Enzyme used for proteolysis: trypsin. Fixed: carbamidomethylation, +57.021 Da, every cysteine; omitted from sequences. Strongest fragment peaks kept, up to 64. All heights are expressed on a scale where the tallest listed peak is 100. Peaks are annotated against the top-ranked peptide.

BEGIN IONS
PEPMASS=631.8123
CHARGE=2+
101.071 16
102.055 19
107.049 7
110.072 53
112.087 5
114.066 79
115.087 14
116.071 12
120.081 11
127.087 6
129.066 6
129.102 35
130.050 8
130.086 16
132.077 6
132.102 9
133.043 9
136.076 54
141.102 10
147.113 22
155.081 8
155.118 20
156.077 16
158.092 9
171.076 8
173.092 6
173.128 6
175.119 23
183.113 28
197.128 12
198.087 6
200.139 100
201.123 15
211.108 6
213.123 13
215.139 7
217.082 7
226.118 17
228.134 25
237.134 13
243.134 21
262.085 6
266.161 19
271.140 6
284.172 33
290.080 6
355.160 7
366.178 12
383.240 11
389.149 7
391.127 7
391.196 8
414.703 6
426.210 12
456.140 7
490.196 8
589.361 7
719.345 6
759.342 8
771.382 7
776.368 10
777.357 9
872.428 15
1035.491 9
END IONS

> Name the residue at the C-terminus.
That is lysine (K).

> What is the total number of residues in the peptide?
Peptide length = 10 residues.

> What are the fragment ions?
147.113 y1, 284.172 y2, 383.240 y3, 771.382 y6, 872.428 y7, 1035.491 y8, 228.134 b2, 391.196 b3, 129.102 y1-18, 130.086 y1-17, 266.161 y2-18, 211.108 b2-17, 200.139 a2, 389.149 internal CEV, 391.127 internal TCE, 490.196 internal TCEV, 102.055 imm. E, 110.072 imm. H, 133.043 imm. C(cam), 136.076 imm. Y

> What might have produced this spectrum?
NLYTCEVVHK
Confidence: very strong, 99%
Close rivals: none close

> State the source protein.
Ig kappa chain C region, A allele (P01836), residues 82 to 91; the same sequence is also encoded elsewhere (other genes: 4).

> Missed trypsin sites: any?
No missed sites.

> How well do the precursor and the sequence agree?
m/z (calc) = 631.8135; error = -1.9 ppm.

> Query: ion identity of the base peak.
Peak at m/z 200.139, assigned a2: the first 2 residues (NL), charge 1+, minus CO.